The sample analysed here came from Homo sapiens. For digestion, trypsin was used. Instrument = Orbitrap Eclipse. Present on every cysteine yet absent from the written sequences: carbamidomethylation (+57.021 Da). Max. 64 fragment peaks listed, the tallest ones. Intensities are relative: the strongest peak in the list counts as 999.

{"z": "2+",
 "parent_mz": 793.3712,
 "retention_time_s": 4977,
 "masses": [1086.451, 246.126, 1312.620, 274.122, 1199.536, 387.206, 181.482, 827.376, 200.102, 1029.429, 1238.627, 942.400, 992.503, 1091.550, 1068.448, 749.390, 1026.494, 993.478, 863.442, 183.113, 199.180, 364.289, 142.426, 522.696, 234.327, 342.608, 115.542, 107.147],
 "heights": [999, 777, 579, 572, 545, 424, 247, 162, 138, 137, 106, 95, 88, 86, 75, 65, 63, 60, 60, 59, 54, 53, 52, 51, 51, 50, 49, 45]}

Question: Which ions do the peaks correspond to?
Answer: 827.376 is y6, 942.400 is y7, 1029.429 is y8, 1086.451 is y9, 1199.536 is y10, 1312.620 is y11, 274.122 is b2, 387.206 is b3, 1068.448 is y9-H2O, 246.126 is a2

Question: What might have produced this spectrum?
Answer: {"CILLGSDYCESIR": "firm, 99%"}

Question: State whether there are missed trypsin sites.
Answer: No, none.

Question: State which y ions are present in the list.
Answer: y6, y7, y8, y9, y10 and y11.

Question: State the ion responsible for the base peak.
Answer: Assignment for m/z 1086.451: y9, i.e. the last 9 residues (GSDYCESIR), charge 1+.